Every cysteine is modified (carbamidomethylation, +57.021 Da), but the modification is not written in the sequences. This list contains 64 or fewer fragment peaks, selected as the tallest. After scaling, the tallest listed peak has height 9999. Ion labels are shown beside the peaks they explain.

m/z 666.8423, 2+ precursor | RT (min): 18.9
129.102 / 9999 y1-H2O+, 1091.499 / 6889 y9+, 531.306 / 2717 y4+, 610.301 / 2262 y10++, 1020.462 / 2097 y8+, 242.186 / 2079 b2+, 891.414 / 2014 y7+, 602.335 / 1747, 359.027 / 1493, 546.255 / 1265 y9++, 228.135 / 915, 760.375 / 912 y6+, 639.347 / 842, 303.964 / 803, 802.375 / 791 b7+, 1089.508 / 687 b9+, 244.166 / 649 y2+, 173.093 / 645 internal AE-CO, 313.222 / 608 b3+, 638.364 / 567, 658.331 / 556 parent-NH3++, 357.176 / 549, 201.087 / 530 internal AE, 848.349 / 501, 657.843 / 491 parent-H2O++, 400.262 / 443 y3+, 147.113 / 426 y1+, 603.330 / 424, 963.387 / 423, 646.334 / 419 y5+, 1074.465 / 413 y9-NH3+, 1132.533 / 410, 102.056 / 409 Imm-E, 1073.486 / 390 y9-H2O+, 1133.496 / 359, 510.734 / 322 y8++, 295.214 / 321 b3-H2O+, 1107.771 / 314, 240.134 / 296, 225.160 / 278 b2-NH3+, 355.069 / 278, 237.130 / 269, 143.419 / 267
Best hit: LKAEMNDMRPK
Assignment confidence: 99%
PTMs: none | Theoretical neutral mass: 1331.6690 Da | Precursor error: +0.8 ppm | Intensity explained: 79% | Bond coverage: 10 of 10 | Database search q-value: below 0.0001 | Taxon: Mus musculus | Neutral mass: 1331.670 Da | Order taken from the database: none

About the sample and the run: The analysed material came from Mus musculus. Protease: trypsin. Instrument: Q Exactive HF, HCD.